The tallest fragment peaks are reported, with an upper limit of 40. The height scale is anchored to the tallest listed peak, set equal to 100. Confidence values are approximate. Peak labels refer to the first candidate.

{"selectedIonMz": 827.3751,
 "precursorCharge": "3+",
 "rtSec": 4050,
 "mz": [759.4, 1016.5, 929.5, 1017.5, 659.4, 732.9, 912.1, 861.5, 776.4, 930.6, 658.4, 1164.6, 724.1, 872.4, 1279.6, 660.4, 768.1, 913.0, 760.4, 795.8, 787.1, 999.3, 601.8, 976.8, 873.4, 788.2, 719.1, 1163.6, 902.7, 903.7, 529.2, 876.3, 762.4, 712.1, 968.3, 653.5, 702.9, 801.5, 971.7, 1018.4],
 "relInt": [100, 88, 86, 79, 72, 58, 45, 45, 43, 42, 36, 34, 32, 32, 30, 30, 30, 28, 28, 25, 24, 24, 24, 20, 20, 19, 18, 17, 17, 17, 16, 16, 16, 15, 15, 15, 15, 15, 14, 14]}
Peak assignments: 529.2 = y5; 658.4 = y6; 759.4 = y7; 872.4 = y8; 929.5 = y9; 1016.5 = y10; 1163.6 = y11; 801.5 = b7; 601.8 = b11++; 659.4 = b12++; 776.4 = b14++; 861.5 = b16++; 912.1 = b17++; 976.8 = b18++; 760.4 = y7 iso1; 873.4 = y8 iso1; 930.6 = y9 iso1
First choice: MGIQHAYSENADFSGLTEDN(-nh3)GLK [0.35]
Measured neutral mass: 2479.103 Da

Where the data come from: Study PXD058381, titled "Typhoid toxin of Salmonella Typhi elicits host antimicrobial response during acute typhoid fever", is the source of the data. The sample was sourced from Homo sapiens. Conditions of this sample: material: blood plasma, immunodepleted of 14 abundant proteins. The protease here was trypsin. Spectra were recorded on LTQ Orbitrap Elite using CID fragmentation. The fragment scans are low resolution (about ±0.5 m/z).